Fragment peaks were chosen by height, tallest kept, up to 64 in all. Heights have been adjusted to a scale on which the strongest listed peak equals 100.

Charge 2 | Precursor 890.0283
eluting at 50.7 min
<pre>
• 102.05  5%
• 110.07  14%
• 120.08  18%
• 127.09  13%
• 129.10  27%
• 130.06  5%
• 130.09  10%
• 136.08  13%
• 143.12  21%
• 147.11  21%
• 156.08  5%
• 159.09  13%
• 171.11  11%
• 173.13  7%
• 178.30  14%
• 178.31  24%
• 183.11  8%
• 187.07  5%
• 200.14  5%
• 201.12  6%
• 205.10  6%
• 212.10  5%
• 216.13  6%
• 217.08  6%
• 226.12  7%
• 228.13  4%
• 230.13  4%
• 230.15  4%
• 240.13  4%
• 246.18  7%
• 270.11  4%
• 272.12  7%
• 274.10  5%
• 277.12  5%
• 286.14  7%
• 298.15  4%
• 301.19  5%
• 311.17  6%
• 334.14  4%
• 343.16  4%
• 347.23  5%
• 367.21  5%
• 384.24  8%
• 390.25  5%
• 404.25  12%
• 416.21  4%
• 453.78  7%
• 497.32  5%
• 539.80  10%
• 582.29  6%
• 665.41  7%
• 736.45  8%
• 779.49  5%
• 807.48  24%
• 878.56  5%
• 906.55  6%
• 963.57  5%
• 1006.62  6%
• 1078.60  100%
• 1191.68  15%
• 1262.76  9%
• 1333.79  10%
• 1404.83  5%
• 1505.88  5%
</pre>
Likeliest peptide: LNRLPAAAVGDIVAATVK - 99%
Modified residues: none | Molecular formula: C79H139N23O23 | Calculated mass: 1778.0414 Da | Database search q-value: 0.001 | Precursor neutral mass: 1778.042 Da | Residues the ladder does not order: L1-N2, P5-A6, V13-A15
Annotation: 147.11 [y1] | 246.18 [y2] | 347.23 [y3] | 228.13 [b2] | 384.24 [b3] | 497.32 [b4] | 665.41 [b6] | 736.45 [b7] | 807.48 [b8] | 906.55 [b9] | 453.78 [b9^2+] | 963.57 [b10] | 1078.60 [b11] | 539.80 [b11^2+] | 1191.68 [b12] | 129.10 [y1-H2O] | 130.09 [y1-NH3] | 367.21 [b3-NH3] | 200.14 [a2] | 779.49 [a8] | 878.56 [a9] | 143.12 [internal-AV-CO] | 171.11 [internal-AV] | 173.13 [internal-TV-CO] | 183.11 [internal-TV-H2O] | 201.12 [internal-TV] | 240.13 [internal-PAA] | 272.12 [internal-VGD] | 286.14 [internal-GDI] | 311.17 [internal-PAAA] | 343.16 [internal-AVGD]

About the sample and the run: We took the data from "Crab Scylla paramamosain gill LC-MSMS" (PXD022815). The sample analysed here came from Scylla paramamosain. The proteins underwent trypsin digestion. Spectra were recorded on Orbitrap Fusion Lumos using HCD fragmentation.